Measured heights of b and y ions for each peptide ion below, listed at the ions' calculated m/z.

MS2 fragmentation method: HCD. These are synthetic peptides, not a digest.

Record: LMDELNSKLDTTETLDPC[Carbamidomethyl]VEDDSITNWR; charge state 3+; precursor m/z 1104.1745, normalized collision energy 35
175.119 467 y1
245.132 94 b2
360.159 264 b3
361.198 203 y2
475.241 201 y3
489.201 340 b4
576.289 413 y4
689.373 162 y5
746.330 187 y12 2+
776.405 999 y6
891.432 629 y7
1006.459 312 y8
1044.539 123 b9
1135.501 791 y9
1159.566 137 b10
1234.570 428 y10
1394.600 253 y11
1491.653 736 y12
1606.680 117 y13

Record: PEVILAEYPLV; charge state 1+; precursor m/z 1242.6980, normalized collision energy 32
227.103 378 b2
231.170 22 y2
326.171 999 b3
328.223 202 y3
439.255 671 b4
491.286 134 y4
552.339 304 b5
623.376 331 b6
752.419 439 b7
915.482 125 b8
1012.535 13 b9

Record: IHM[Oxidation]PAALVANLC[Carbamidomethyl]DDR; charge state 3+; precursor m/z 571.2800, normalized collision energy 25
175.119 58 y1
251.150 50 b2
283.641 60 b5 2+
290.146 108 y2
319.160 79 b6 2+
339.647 82 y5 2+
375.702 226 b7 2+
396.669 125 y6 2+
398.186 127 b3
405.173 105 y3
425.236 361 b8 2+
432.187 92 y7 2+
460.755 165 b9 2+
481.722 55 y8 2+
517.776 138 b10 2+
565.203 647 y4
574.318 73 b11 2+
637.313 441 b6
678.288 258 y5
750.397 999 b7
792.331 660 y6
849.465 282 b8
863.368 736 y7
920.502 107 b9
962.436 173 y8
1034.545 137 b10
1075.520 50 y9

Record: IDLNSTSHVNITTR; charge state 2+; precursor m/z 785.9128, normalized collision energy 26
175.119 48 y1
229.118 90 b2
276.167 37 y2
342.202 70 b3
377.214 193 y3
420.738 12 y7 2+
456.245 67 b4
464.254 15 y8 2+
490.298 66 y4
514.778 40 y9 2+
543.277 39 b5
558.294 99 y10 2+
604.341 256 y5
615.315 297 y11 2+
644.325 13 b6
671.857 999 y12 2+
703.410 184 y6
729.371 271 y13 2+
731.357 11 b7
840.469 212 y7
868.416 88 b8
927.501 298 y8
967.484 124 b9
1028.548 193 y9
1081.527 54 b10
1115.580 221 y10
1194.611 91 b11
1229.623 120 y11
1295.659 32 b12
1342.707 19 y12
1396.707 13 b13

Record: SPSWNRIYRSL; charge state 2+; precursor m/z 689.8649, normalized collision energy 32
132.102 280 y1
185.092 696 b2
219.134 242 y2
272.124 171 b3
538.298 532 y4
554.307 206 y8 2+
580.802 999 b9 2+
624.318 453 b10 2+
646.349 249 y10 2+
651.382 500 y5
728.347 236 b6
1004.495 276 b8